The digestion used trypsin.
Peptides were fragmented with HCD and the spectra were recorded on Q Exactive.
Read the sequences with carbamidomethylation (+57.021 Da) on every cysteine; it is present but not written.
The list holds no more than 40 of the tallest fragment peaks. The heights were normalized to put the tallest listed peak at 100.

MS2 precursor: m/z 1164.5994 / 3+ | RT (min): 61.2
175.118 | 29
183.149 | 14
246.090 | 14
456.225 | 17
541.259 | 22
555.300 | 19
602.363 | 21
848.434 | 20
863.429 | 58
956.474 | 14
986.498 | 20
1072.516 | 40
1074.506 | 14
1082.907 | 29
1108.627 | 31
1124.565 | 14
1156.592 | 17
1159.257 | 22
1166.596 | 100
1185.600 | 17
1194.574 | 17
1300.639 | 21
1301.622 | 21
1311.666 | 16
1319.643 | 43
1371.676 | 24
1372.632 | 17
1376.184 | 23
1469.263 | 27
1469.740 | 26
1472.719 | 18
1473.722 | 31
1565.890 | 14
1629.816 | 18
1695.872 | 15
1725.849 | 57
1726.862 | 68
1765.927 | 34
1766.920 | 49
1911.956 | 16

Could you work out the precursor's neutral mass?
Applying (m/z − 1.00728) × 3 yields 3490.776 Da.

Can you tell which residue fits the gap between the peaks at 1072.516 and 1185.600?
The gap is 113.084, which matches leucine or isoleucine (L/I), residue mass 113.084.

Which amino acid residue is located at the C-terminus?
Arginine (R)

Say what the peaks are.
175.118 (y1+ +R); 602.363 (y6+); 848.434 (y8+ +MD); 1072.516 (y10+ +SH); 1185.600 (y11+ +I); 1300.639 (y12+ +D); 1371.676 (y13+ +A); 1472.719 (y14+ +T); 1725.849 (y17+ +PGV); 863.429 (y17++); 1911.956 (y19+ +N[Deamidated]A); 956.474 (y19++); 1194.574 (y23++); 1319.643 (y25++ +HL); 1376.184 (y26++ +L); 1469.263 (y28++ +SV); 246.090 (b2+ +MN); 456.225 (b4+ +PL); 555.300 (b5+ +V); 1695.872 (b15+); 1766.920 (b16+ +A); 541.259 (internal PGVTAD); 1473.722 (y14+ isotope); 1726.862 (y17+ isotope)

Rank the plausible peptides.
1) MNPLVSVLHLYDVVN[Deamidated]APGVTADISHMDTGAVVR (0.90)

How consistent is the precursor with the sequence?
A theoretical m/z of 1164.5936 puts the error at +5.0 ppm.